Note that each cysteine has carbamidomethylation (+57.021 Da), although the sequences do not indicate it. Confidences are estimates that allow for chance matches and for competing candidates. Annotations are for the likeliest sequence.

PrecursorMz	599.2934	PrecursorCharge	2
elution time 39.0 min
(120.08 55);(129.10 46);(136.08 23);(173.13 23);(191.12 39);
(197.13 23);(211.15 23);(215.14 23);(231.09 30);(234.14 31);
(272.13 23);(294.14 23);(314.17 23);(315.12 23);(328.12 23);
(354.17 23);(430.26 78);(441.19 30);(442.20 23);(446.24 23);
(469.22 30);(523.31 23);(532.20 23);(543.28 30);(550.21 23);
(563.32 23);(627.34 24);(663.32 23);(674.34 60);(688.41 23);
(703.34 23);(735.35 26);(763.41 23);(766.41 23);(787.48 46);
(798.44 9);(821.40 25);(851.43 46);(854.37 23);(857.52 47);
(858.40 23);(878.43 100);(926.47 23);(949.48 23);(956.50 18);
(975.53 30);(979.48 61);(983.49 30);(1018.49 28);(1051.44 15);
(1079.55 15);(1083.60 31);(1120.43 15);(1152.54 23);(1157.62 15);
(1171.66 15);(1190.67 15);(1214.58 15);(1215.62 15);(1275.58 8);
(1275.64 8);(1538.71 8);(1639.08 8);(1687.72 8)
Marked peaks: 120.08 [immonium F], 129.10 [y1-H2O], 234.14 [y2], 430.26 [y4], 441.19 [int(EDPV)], 674.34 [y6], 821.40 [y7], 878.43 [y8], 979.48 [y9]
Likeliest peptide: AFTGFEDPVSK
Reliability: 0.99
Modifications: none; Formula: C55H80N12O18; Mass error: +0.7 ppm

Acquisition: Sample organism: Cyprinus carpio. Recorded for this sample: material: skin mucus; treatment: Ichthyophthirius multifiliis exposure by cohabitation; time: 9 days post-exposure; group: exposed 9 days. enzyme=trypsin. Instrument: TripleTOF 5600.